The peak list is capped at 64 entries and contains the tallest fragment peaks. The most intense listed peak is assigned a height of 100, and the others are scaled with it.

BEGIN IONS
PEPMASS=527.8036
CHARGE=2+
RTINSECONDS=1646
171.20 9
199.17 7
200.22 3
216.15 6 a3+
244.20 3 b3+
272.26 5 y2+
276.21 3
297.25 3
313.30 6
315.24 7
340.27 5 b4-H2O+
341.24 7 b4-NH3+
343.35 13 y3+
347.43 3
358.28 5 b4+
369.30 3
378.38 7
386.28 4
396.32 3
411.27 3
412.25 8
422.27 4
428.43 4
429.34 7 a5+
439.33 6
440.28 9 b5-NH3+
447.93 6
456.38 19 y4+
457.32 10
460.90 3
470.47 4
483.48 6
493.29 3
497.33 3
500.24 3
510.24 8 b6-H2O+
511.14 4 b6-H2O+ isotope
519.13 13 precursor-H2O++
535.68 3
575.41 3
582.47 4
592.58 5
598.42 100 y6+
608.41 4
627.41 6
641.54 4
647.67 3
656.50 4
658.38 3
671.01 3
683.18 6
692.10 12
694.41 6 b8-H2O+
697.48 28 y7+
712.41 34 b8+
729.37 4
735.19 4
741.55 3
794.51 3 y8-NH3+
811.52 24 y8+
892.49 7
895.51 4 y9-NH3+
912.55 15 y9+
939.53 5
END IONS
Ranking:
1) AATNVAALAPR, probability 99%
PTMs: none
Formula: C45H79N15O14
Calculated monoisotopic mass: 1053.5931 Da
Precursor mass error: -0.4 ppm
Intensity explained: 61%
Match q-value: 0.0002
Observed mass: 1053.593 Da
Residues whose order the peaks leave open: P10-R11

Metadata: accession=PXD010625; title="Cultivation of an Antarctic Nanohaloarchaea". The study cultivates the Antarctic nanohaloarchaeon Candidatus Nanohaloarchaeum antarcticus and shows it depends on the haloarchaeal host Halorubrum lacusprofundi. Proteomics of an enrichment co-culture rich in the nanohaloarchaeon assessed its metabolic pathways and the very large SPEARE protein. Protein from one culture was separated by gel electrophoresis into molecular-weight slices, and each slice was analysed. Conditions of this sample: run type: fraction series; organism: Candidatus Nanohaloarchaeum antarcticus with Halorubrum lacusprofundi (enrichment co-culture); material: cells (whole cell protein extract); extract: SDS-PAGE gel slice, in-gel trypsin digest; fraction: gel slice 95-175 kDa. enzyme=trypsin. Data acquired on Orbitrap Fusion Lumos. Fragment tolerance: 0.5 m/z.